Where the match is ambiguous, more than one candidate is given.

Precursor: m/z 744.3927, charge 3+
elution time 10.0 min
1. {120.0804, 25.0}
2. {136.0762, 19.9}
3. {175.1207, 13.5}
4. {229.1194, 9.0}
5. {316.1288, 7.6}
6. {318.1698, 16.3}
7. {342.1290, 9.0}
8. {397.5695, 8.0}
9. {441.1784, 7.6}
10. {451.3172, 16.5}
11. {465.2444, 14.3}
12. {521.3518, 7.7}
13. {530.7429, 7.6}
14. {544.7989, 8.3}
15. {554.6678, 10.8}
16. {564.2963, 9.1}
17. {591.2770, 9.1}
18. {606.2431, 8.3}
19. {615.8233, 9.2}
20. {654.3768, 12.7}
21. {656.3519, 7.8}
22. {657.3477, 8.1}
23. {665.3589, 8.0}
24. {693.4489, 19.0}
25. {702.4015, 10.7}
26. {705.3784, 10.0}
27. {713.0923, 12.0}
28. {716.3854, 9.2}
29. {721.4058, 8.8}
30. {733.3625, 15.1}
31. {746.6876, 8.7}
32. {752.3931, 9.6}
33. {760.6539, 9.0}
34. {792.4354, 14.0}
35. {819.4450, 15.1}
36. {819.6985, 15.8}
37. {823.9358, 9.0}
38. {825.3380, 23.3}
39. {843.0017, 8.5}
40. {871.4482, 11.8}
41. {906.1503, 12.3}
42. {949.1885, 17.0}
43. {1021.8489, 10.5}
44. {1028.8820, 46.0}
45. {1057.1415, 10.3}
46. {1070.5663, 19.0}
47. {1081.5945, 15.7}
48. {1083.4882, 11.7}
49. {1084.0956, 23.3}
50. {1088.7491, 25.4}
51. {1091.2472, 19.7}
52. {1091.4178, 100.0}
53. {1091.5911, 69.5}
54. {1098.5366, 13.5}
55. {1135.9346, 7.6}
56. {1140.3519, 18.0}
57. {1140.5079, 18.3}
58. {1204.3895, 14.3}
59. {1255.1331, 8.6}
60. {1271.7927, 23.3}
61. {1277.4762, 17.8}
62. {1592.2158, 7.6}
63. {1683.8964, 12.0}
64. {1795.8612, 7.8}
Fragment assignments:
  693.4489 y3
  1140.5079 b8
  451.3172 y1
  1083.4882 b7
  752.3931 b4
  665.3589 b3
Proposed sequence: (tmtpro)-SSWSSDEGIGEVLEK(tmtpro)
Conf.: 90%
Monoisotopic mass: 2230.1614 Da
Mass error: -2.3 ppm
Matched intensity: 8%
Backbone bonds with an ion: 6 of 14
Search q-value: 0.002
Organism: Homo sapiens

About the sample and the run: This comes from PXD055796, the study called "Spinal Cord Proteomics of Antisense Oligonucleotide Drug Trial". Organism of origin: Homo sapiens. Sample details: run type: fraction series; material: spinal cord tissue; extract: high-pH reversed-phase peptide fraction; fraction: 60. Digestion: trypsin. Run on Orbitrap Astral, fragmented with HCD.